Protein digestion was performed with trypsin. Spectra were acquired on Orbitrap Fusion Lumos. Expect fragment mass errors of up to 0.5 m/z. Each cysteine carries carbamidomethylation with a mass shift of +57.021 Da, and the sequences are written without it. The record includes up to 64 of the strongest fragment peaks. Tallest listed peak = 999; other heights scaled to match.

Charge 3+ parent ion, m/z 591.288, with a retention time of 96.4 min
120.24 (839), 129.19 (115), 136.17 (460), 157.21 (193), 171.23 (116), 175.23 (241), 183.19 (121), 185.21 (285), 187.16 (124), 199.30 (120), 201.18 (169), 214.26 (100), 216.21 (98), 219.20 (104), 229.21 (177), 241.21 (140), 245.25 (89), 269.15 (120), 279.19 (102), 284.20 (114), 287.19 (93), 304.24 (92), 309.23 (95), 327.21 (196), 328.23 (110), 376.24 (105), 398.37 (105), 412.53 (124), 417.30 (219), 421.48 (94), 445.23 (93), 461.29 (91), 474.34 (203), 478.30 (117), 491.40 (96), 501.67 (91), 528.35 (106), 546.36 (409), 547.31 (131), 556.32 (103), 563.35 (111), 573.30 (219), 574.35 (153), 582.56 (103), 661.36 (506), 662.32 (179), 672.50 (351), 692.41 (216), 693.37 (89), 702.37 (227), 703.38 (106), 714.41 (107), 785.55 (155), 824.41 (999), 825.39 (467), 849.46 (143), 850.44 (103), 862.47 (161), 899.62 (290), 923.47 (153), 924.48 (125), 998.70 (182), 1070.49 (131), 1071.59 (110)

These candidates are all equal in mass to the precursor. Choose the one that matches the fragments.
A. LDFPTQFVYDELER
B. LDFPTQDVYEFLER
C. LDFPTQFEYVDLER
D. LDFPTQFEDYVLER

A fits best.

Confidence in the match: 99%
Peaks accounted for:
120.24,imm. F
136.17,imm. Y
157.21,y1-18
175.23,y1
201.18,a2
229.21,b2
287.19,y2-17
304.24,y2
376.24,b3
417.30,y3
528.35,y4-18
546.36,y4
547.31,y4 isotope
556.32,b5-18 or b9^2
661.36,y5
662.32,y5 isotope
702.37,b6
703.38,b6 isotope
824.41,y6
825.39,y6 isotope
849.46,b7
923.47,y7
1070.49,y8
1071.59,y8 isotope